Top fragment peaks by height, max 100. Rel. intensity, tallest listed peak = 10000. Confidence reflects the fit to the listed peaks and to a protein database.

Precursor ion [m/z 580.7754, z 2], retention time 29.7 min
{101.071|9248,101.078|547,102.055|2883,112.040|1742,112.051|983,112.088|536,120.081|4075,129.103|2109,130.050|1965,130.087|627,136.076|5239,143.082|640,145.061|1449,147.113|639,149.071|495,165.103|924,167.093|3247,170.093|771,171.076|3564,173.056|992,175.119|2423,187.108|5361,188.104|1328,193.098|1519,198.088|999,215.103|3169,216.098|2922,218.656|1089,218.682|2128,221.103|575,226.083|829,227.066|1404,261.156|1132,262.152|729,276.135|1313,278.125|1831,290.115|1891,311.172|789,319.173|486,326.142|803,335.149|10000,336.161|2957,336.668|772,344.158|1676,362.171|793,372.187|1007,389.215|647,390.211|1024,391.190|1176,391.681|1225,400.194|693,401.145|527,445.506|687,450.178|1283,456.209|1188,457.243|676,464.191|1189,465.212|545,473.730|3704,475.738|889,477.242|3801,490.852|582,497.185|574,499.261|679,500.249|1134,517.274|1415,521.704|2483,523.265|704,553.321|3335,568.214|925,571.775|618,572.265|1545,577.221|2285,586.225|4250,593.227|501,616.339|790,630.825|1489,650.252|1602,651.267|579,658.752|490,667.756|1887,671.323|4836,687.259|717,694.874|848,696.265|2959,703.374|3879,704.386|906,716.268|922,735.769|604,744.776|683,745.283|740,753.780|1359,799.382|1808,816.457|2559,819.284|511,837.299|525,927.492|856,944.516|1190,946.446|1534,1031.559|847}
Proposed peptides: {"DVFQH(+57.02)SQSR": 0.90}
Modified residues: carbamidomethylation on H5
Molecular formula: C48H73N17O17
Share of listed intensity explained: 32%
Protein: Constitutive coactivator of PPAR-gamma-like protein 1 (FAM120A, Q9NZB2)
Organism: Homo sapiens
Order not fixed by the main ion series: none
Labelled peaks: Imm-Q at 101.071, Imm-R-NH3 at 112.088, Imm-F at 120.081, y(1) at 175.119, a(2) at 187.108, b(2) at 215.103, y(2) at 262.152, y(5)²⁺ at 336.161, b(3)-H2O at 344.158, b(3) at 362.171, y(3) at 390.211, y(6)-H2O²⁺ at 391.190, y(6)-NH3²⁺ at 391.681, y(6)²⁺ at 400.194, y(7)-NH3²⁺ at 465.212, y(7)²⁺ at 473.730, y(4) at 477.242, y(8)²⁺ at 523.265, precursor-H2O²⁺ at 571.775, precursor-NH3²⁺ at 572.265, y(5) at 671.323, y(6) at 799.382, y(7) at 946.446

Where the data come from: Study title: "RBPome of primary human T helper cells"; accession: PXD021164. Source organism: Homo sapiens. UV crosslinking, oligo-dT capture, RNase A elution, acetone precipitation, urea denaturation, reduction/alkylation, Lys-C/trypsin digestion, C18 StageTip; EASY-nLC 1000, 50 cm C18 column, 100-min gradient, Q Exactive HF-X, DDA top 12 HCD, positive mode. Experimental condition: material: CD4+ T helper cells (TH0 culture); treatment: UV crosslinking; extract: oligo-dT RNA interactome capture eluate, RNase treated. The proteins were cleaved with trypsin. Fragmentation was carried out by HCD.